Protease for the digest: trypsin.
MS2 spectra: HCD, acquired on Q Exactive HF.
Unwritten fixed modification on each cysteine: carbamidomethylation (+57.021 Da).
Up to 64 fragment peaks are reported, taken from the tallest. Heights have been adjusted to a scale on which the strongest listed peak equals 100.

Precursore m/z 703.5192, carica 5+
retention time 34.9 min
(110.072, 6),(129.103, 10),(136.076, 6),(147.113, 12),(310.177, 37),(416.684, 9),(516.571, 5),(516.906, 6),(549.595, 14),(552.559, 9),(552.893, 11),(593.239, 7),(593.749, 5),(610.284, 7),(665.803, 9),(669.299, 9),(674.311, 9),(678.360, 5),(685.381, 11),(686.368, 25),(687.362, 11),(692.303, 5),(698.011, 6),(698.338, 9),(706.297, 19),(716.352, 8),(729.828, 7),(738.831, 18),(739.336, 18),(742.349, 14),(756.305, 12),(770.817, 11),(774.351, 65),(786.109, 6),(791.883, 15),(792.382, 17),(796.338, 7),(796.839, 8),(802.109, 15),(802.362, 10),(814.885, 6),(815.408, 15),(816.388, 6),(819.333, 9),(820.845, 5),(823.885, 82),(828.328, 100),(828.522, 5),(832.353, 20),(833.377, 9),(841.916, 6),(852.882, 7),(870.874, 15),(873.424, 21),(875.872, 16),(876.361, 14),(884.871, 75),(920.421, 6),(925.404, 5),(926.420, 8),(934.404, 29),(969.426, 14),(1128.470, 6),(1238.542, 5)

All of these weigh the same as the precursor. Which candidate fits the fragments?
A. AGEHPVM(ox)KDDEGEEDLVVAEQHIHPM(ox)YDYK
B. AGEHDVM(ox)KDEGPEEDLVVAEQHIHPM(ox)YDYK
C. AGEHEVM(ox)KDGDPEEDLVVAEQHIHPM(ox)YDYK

B, peptide AGEHDVM(ox)KDEGPEEDLVVAEQHIHPM(ox)YDYK. Matched b and y ions by option: 19 for A, 22 for B and 20 for C.

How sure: confident
Identified fragments: imm(H) 110.072, y1-18 129.103, imm(Y) 136.076, y1 147.113, y2 310.177, y6^2 416.684, y12^3 516.571, y12^3 13C 516.906, y13^3 549.595, b15^3 552.559, b15^3 13C 552.893, b11^2 593.239, y9^2 610.284, y10-17^2 665.803, y10^2 674.311, b7-64 692.303, b13^2 706.297, y11-18^2 729.828, y11^2 738.831, y11^2 13C 739.336, y12-64^2 742.349, b7 756.305, b14^2 770.817, y12^2 774.351, y13-64^2 791.883, y13-64^2 13C 792.382, y13-18^2 814.885, b15-18^2 819.333, y13^2 823.885, b15^2 828.328, y6 832.353, y14^2 873.424, b16-18^2 875.872, b16-17^2 876.361, b16^2 884.871, b17-18^2 925.404, b17^2 934.404, y7 969.426, b10 1128.470